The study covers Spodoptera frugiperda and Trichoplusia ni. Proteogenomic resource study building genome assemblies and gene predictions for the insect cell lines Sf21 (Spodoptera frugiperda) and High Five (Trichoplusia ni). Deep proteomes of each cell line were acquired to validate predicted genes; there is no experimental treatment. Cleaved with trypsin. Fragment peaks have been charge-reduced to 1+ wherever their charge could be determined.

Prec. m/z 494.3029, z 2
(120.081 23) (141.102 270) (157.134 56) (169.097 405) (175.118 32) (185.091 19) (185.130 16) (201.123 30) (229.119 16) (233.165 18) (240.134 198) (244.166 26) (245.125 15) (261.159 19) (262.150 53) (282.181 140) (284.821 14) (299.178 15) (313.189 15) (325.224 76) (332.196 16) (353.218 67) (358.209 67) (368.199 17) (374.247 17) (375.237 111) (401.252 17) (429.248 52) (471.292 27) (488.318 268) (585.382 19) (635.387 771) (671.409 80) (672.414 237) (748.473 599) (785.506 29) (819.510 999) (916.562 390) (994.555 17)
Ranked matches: {"APALFLLSR": "99%"}
Mods: none
Elemental formula: C47H78N12O11
Precursor mass error: -0.1 ppm
Share of listed intensity explained: 90%
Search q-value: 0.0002
Order not shown by the fragments: none
Fragment annotation:
120.081  imm F
141.102  a2
157.134  AL-CO internal
169.097  b2
175.118  y1
185.130  AL internal
201.123  LS internal
233.165  LF-CO internal
240.134  b3
245.125  y2-NH3
261.159  LF internal
262.150  y2
282.181  PAL internal
325.224  a4
332.196  ALF internal
353.218  b4
358.209  y3-NH3
375.237  y3
401.252  y7-H2O++
429.248  PALF internal
471.292  y4-NH3
488.318  y4
635.387  y5
748.473  y6
819.510  y7
916.562  y8